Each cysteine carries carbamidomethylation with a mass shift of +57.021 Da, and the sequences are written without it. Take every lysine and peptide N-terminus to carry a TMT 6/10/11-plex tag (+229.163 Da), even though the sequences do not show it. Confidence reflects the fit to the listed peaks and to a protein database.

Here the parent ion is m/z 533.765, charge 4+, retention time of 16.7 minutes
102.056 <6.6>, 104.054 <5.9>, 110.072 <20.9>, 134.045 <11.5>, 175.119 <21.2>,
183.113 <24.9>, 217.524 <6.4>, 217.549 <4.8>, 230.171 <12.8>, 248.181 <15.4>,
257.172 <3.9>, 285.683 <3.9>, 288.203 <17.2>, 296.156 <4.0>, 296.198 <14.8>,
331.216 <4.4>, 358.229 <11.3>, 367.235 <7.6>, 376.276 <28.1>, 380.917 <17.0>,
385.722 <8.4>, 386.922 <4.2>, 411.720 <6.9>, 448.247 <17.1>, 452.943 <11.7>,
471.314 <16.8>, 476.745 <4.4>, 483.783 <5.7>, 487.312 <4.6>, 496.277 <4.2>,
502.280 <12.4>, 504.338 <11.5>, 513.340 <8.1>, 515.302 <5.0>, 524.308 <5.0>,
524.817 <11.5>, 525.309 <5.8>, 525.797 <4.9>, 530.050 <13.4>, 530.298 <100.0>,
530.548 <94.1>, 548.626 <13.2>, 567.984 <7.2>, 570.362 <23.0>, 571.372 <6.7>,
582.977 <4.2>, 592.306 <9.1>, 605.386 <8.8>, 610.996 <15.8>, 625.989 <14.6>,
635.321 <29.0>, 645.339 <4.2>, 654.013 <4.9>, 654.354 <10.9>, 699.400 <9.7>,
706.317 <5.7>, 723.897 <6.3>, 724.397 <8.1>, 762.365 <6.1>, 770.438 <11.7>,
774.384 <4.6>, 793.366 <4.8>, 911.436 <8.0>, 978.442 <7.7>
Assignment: QLVMN(deam)HMHHEDQQVR
Assignment confidence: moderate, 75%
Other possibilities: anything else (very weak, 25%)
Interpreted peaks:
* 175.119 = y1
* 645.339 = y5
* 774.384 = y6
* 911.436 = y7
* 358.229 = b1
* 471.314 = b2
* 793.366 = b11-NH3^2+
* 102.056 = immonium E
* 104.054 = immonium M
* 110.072 = immonium H
* 230.171 = intact tag

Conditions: The specimen is from Rattus norvegicus. Sample details: material: adenohypophysis; multiplexed conditions: negative control and GnRH (gonadorelin) treated. Protein cleavage by trypsin. Instrument: Q Exactive HF (fragmentation by HCD).